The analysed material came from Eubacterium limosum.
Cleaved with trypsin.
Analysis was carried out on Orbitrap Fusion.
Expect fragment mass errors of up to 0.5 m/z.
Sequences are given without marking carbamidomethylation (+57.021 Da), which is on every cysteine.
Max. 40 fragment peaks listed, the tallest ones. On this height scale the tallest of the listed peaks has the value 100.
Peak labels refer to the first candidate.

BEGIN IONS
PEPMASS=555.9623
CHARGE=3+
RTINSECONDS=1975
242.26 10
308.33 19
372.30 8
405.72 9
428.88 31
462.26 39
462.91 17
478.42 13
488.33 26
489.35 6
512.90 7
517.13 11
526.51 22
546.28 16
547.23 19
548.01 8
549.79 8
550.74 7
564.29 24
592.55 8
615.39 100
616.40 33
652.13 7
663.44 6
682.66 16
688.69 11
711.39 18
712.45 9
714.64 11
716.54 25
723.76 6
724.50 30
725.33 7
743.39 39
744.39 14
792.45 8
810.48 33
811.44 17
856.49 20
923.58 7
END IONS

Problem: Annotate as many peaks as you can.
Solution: 615.39 y5 | 308.33 y5²⁺ | 743.39 y6 | 856.49 y7 | 428.88 y7²⁺ | 478.42 y8²⁺ | 652.13 y11²⁺ | 716.54 y12²⁺ | 564.29 b5 | 711.39 b6 | 810.48 b7 | 405.72 b7²⁺ | 923.58 b8 | 462.26 b8²⁺ | 526.51 b9²⁺ | 592.55 y10-H2O²⁺ | 546.28 b5-H2O | 792.45 b7-H2O | 616.40 y5 isotope | 712.45 b6 isotope | 744.39 y6 isotope | 811.44 b7 isotope

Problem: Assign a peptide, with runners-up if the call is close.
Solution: AYETVFVLQPELEK
Estimated confidence: confident